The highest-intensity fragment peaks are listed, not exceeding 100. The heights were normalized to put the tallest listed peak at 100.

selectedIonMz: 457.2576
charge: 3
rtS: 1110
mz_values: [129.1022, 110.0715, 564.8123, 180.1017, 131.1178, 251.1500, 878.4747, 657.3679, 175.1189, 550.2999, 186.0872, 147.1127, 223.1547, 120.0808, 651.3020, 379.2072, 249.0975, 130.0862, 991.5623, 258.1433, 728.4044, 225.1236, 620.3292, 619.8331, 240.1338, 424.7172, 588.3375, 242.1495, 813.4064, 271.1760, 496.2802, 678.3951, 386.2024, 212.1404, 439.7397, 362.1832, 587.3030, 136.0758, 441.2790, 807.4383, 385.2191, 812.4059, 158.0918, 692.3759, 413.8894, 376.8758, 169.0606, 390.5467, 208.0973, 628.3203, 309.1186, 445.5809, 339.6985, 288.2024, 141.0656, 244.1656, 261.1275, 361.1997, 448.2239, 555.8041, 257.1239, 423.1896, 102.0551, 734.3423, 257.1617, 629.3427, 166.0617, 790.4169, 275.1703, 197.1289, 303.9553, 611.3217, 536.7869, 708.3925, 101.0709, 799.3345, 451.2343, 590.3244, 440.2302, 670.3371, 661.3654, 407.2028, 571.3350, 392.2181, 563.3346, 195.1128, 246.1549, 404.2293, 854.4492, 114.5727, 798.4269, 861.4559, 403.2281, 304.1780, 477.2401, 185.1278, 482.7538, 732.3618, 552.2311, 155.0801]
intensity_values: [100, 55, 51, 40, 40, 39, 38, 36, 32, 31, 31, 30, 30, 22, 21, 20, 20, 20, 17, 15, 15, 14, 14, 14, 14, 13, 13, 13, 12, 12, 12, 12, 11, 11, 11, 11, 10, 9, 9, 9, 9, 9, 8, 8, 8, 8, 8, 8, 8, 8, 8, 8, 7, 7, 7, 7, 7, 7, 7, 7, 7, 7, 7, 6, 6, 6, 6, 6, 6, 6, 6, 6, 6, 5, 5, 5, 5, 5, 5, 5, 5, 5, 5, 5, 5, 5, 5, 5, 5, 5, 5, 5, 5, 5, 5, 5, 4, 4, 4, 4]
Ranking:
1. LQHLAEKFQQK: 0.99
Theoretical neutral mass: 1368.7514 Da | Explained intensity: 48% | Protein: Alpha-actinin-3 (Actn3, O88990) | Location: 405-415 | Organism: Mus musculus | Precursor neutral mass: 1368.751 Da
Assignments: imm(Q) = 101.0709, imm(E) = 102.0551, imm(H) = 110.0715, imm(F) = 120.0808, y1-H2O = 129.1022, y1-NH3 = 130.0862, y1 = 147.1127, b2-NH3 = 225.1236, b2 = 242.1495, y2-H2O = 257.1617, y2-NH3 = 258.1433, y2 = 275.1703, y5++ = 339.6985, b3-H2O = 361.1997, b3-NH3 = 362.1832, y9+++ = 376.8758, b3 = 379.2072, y3-H2O = 385.2191, y3-NH3 = 386.2024, y3 = 403.2281, y6++ = 404.2293, y7++ = 439.7397, y8++ = 496.2802, y4 = 550.2999, y9-H2O++ = 555.8041, b5 = 563.3346, y9++ = 564.8123, y10-H2O++ = 619.8331, y10-NH3++ = 620.3292, y5-NH3 = 661.3654, y5 = 678.3951, b6 = 692.3759, y6-NH3 = 790.4169, y6 = 807.4383, y7-NH3 = 861.4559, y7 = 878.4747, y8 = 991.5623

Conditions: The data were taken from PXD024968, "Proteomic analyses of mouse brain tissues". The sample was prepared from Mus musculus. Protease: trypsin. MS/MS on Q Exactive HF, fragmentation by HCD.